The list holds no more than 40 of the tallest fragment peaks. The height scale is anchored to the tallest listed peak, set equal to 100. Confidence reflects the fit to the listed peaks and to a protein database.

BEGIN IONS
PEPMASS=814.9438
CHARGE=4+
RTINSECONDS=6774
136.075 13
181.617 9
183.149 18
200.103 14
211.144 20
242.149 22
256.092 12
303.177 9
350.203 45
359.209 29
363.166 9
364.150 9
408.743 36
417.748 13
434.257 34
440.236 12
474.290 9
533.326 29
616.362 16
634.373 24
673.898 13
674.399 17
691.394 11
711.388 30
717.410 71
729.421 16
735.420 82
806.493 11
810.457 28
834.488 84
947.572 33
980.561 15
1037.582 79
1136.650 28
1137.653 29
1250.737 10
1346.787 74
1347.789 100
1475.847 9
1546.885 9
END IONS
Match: (+304.21)-EVTTVLQADSAEYAQPLVGGIVGTLHQR (confidence 0.99)
Error: +1.1 ppm
Bond coverage: 14 of 27
Source protein: Discoidin, CUB and LCCL domain-containing protein 2 (DCBLD2, Q96PD2)
Neutral mass: 3255.746 Da
Order taken from the database: Q7-Q15, P16-L17, G20-I21, G23-L25, Q27-R28
Peak annotations: 303.18 (y2); 440.24 (y3); 711.39 (y6); 810.46 (y7); 980.56 (y9); 1037.58 (y10); 1136.65 (y11); 1346.79 (y13); 673.90 (y13²⁺); 434.26 (b1); 533.33 (b2); 634.37 (b3); 735.42 (b4); 834.49 (b5); 947.57 (b6); 616.36 (b3-H2O); 717.41 (b4-H2O); 806.49 (a5); 183.15 (int(PL-CO)); 200.10 (int(QA)); 211.14 (int(PL)); 242.15 (int(LQ)); 363.17 (int(YAQ)); 364.15 (int(AEY)); 136.08 (immonium Y); 674.40 (y13²⁺ M+1); 1137.65 (y11 M+1); 1347.79 (y13 M+1)

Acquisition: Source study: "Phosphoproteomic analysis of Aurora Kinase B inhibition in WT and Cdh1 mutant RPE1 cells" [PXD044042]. Species of origin: Homo sapiens. Peptides were produced with trypsin as the protease. Fragmentation was carried out by HCD, with Orbitrap Eclipse as the instrument.